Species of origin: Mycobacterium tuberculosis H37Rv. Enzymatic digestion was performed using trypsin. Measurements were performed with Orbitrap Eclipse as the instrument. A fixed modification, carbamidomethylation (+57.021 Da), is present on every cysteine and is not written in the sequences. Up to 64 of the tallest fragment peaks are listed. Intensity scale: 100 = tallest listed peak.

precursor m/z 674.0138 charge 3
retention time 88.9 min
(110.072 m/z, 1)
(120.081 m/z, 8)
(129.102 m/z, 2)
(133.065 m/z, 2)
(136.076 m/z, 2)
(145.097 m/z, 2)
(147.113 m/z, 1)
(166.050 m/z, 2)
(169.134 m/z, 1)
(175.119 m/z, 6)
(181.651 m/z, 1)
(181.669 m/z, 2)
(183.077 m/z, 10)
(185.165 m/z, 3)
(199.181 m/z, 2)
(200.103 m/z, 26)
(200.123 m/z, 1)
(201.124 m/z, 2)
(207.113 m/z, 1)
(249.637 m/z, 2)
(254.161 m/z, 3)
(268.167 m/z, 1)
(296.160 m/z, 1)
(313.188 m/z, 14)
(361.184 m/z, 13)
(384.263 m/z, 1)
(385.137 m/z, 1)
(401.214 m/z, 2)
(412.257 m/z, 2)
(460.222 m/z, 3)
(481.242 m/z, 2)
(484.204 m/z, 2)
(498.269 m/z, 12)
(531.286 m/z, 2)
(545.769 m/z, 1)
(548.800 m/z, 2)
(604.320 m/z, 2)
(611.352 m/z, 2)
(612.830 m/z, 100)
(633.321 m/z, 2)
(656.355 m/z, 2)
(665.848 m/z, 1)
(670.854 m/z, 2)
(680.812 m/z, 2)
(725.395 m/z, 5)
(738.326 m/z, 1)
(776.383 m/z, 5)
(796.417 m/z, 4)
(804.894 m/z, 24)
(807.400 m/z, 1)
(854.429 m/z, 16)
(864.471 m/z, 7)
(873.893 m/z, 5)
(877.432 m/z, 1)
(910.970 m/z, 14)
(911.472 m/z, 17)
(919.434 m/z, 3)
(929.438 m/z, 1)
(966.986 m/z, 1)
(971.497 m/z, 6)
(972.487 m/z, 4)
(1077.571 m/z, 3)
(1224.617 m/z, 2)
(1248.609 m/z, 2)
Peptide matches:
  AQLVGPDDPRPWLVDGER | 0.90
Modified residues: none | Molecular formula: C89H138N26O28 | Calculated mass: 2019.0174 Da | Error: +1.1 ppm | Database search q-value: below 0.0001 | Protein match: Conserved protein (Rv1875, O07754) | Protein positions: 85-102 | Organism: Mycobacterium tuberculosis
Annotated peaks: 175.119 y1+ | 183.077 b2-NH3+ | 200.103 b2+ | 254.161 int(PR) | 296.160 b3-NH3+ | 313.188 b3+ | 361.184 y3+ | 384.263 a4+ | 385.137 int(GPDD) | 412.257 b4+ | 604.320 y10-NH3++ | 612.830 y10++ | 776.383 y13++ | 804.894 y14++ | 854.429 y15++ | 910.970 y16++ | 911.472 y16++ 13C | 971.497 y8+